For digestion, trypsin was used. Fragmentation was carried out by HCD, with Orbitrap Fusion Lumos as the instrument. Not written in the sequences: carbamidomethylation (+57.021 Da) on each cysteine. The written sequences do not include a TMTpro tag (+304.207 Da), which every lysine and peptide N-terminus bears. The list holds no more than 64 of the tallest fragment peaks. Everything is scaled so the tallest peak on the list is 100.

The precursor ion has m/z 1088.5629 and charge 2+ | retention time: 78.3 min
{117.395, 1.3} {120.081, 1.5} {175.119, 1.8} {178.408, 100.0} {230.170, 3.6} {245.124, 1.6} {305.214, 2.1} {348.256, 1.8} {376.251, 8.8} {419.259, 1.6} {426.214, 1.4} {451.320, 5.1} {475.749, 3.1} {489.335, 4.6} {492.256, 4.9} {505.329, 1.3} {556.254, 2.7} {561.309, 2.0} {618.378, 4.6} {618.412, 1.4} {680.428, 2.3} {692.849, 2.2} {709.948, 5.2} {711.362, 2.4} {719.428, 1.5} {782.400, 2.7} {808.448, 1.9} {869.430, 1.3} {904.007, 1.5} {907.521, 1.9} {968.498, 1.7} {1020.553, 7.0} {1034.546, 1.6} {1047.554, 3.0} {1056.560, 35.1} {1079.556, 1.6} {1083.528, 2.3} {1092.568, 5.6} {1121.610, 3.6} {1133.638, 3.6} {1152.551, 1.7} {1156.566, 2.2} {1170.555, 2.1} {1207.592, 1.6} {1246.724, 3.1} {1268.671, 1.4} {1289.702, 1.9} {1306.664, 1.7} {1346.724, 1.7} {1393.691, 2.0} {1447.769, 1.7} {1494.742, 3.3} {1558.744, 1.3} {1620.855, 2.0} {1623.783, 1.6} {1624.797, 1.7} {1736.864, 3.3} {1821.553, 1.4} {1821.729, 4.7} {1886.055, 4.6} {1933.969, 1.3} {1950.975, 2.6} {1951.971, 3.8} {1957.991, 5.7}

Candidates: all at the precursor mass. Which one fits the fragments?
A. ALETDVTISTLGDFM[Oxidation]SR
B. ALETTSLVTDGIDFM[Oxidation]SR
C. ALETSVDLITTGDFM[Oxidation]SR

Chosen: C (ALETSVDLITTGDFM[Oxidation]SR). How many b and y ions does each candidate match? 8 for A, 9 for B and 12 for C.

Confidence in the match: almost certain, 99%
Fragment assignments:
y1 +R	175.119
y4 +FM[Oxidation]S	556.254
y10	1156.566
y14	1558.744
b1 +A	376.251
b2 +L	489.335
b3 +E	618.378
b4 +T	719.428
b7 +SVD	1020.553
b8 +L	1133.638
b9 +I	1246.724
b13	1620.855
y2-17	245.124
y4-64	492.256
y10-64	1092.568
y11-64	1207.592
y12-64	1306.664
y13-64	1393.691
y14-64	1494.742
y15-64	1623.783
y16-64	1736.864
a1	348.256
precursor-64^2	1056.560
precursor-18^2	1079.556
F immonium	120.081
intact tag	305.214
y15-64 isotope	1624.797